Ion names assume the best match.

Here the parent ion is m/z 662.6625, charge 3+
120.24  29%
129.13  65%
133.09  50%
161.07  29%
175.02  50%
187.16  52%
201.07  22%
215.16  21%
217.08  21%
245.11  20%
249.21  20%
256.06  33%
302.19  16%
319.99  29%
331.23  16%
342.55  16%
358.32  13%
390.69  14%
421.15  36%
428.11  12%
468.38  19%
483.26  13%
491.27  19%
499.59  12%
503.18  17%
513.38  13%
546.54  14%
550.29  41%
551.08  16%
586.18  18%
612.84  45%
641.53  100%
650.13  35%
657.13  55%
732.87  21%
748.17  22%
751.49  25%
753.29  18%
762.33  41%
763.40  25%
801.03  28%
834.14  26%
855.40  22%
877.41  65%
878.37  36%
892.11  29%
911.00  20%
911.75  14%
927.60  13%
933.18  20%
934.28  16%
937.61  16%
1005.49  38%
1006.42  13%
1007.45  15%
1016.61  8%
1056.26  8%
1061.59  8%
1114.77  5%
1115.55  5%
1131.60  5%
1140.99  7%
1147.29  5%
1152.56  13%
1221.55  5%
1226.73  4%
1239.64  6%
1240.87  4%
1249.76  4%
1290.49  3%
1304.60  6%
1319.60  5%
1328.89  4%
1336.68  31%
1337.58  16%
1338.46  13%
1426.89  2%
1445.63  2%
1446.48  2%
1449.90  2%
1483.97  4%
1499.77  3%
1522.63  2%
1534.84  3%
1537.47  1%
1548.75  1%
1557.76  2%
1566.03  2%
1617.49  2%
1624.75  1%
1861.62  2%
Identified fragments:
y1 +R	175.02
y3 +FV	421.15
y4 +E	550.29
y6 +VL	762.33
y7 +D	877.41
y8 +Q	1005.49
y8^2+	503.18
y9 +F	1152.56
y10 +S	1239.64
y11 +P	1336.68
y12^2+ +K	732.87
b2 +[+43.0058]-M[+15.9949]E	319.99
b5 +TTK	650.13
b8^2+ +PSF	491.27
b10^2+ +QD	612.84
y2-H2O	256.06
y10-H2O	1221.55
y11-NH3	1319.60
y14^2+ or b7	834.14
y6 isotope	763.40
y7 isotope	878.37
y8 isotope	1006.42
y11 isotope	1337.58
Call: [+43.0058]-M[+15.9949]ETTKPSFQDVLEFVR
Match confidence: leaning, 75%
Other candidates: none in contention
Measured neutral mass: 1984.966 Da

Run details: Peptides were generated by digestion with trypsin. Spectra from Orbitrap Fusion, fragmentation method HCD. Fragments were measured at unit resolution, so match them within 0.5 m/z.